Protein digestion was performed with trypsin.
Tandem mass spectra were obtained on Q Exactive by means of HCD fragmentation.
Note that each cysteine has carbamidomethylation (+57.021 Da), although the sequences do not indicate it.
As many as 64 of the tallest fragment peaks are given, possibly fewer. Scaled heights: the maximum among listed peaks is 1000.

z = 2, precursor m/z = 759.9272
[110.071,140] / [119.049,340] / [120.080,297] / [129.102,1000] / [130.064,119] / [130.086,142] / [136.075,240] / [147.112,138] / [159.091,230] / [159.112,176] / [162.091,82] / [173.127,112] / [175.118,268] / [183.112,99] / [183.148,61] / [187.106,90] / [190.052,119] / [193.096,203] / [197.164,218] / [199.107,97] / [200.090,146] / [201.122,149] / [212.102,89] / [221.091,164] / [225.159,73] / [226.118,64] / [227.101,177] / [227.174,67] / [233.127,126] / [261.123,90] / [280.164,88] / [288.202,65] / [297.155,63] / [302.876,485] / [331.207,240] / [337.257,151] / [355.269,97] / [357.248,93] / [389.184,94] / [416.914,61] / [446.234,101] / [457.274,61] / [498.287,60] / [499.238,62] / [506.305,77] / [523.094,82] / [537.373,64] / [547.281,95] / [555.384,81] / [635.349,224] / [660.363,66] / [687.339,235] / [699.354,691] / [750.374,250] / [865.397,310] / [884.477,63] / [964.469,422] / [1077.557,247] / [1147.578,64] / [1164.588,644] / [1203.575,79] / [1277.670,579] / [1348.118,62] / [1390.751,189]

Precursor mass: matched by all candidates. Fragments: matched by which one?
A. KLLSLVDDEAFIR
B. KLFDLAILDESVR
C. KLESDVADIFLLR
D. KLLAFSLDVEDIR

A
How many b and y ions match? 13 for A, 3 for B, 4 for C and 7 for D.

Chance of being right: 0.99
Assigned peaks: 120.080 is immonium F; 175.118 is y1; 225.159 is b2-NH3; 288.202 is y2; 337.257 is b3-H2O; 355.269 is b3; 506.305 is y4; 537.373 is b5-H2O; 555.384 is b5; 635.349 is y5; 750.374 is y6; 865.397 is y7; 964.469 is y8; 1077.557 is y9; 1164.588 is y10; 1277.670 is y11; 1390.751 is y12